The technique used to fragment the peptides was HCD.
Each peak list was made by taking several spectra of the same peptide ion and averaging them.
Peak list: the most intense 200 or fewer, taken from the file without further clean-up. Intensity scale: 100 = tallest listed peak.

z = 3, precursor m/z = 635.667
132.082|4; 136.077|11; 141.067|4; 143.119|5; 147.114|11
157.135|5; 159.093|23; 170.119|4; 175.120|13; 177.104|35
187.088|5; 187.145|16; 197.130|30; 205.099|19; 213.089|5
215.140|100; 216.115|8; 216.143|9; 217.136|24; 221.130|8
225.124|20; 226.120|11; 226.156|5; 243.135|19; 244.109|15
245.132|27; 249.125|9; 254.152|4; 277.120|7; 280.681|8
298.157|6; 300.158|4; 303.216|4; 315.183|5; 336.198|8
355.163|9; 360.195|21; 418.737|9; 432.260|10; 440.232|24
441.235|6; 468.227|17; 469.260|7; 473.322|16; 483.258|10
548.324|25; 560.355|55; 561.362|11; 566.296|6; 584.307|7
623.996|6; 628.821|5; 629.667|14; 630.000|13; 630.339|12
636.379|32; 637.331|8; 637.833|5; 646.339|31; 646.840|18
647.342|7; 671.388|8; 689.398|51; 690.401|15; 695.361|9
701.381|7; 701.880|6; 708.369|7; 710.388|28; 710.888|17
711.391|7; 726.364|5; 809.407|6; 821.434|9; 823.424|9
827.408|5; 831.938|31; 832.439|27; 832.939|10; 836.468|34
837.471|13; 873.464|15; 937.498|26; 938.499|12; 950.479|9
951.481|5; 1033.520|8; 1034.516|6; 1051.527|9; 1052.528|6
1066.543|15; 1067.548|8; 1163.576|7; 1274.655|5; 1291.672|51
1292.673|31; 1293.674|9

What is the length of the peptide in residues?
The peptide is 16 residues long.

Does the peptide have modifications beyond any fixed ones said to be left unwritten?
No, nothing to report.

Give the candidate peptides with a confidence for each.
{"ELGWKPQETFESGIRK": "99%"}

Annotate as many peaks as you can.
{"215.14": "a2", "560.36": "y5", "1291.67": "y11", "689.40": "y6", "836.47": "y7", "646.34": "y11++", "1292.67": "y11 isotope", "831.94": "y14++", "710.39": "y12++", "832.44": "y14++ isotope", "159.09": "Imm-W", "225.12": "b2-H2O", "243.14": "b2", "646.84": "y11++ isotope", "710.89": "y12++ isotope", "468.23": "b4-H2O", "473.32": "y4", "690.40": "y6 isotope", "244.11": "int GW", "629.67": "p-H2O+++", "837.47": "y7 isotope", "630.00": "p-H2O+++ isotope", "630.34": "p-H2O+++ 2nd isotope", "147.11": "y1", "561.36": "y5 isotope", "226.12": "int PQ", "832.94": "y14++ 2nd isotope", "483.26": "int KPQE", "950.48": "b8-H2O", "1293.67": "y11 2nd isotope", "355.16": "int PQE", "821.43": "b7-H2O", "216.14": "a2 isotope", "1051.53": "b9-H2O", "823.42": "y14-NH3++", "249.13": "int TF", "418.74": "y7++", "280.68": "y5++", "637.33": "y11-H2O++", "336.20": "y6-H2O++", "221.13": "int TF-CO", "216.12": "int GW-CO", "671.39": "y6-H2O", "277.12": "int FE", "711.39": "y12++ 2nd isotope", "469.26": "y8++", "647.34": "y11++ 2nd isotope", "701.38": "y12-H2O++", "701.88": "y12-H2O++ isotope", "1052.53": "b9-H2O isotope", "637.83": "y11-H2O++ isotope", "226.16": "int KP", "951.48": "b8-H2O isotope", "315.18": "int WK", "1274.66": "y11-NH3", "303.22": "y2", "300.16": "b3"}

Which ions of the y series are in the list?
y1, y2, y4, y5, y6, y7, y8, y11, y12 and y14.

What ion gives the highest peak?
m/z 215.140 is a2: the first 2 residues (EL), charge 1+, minus CO.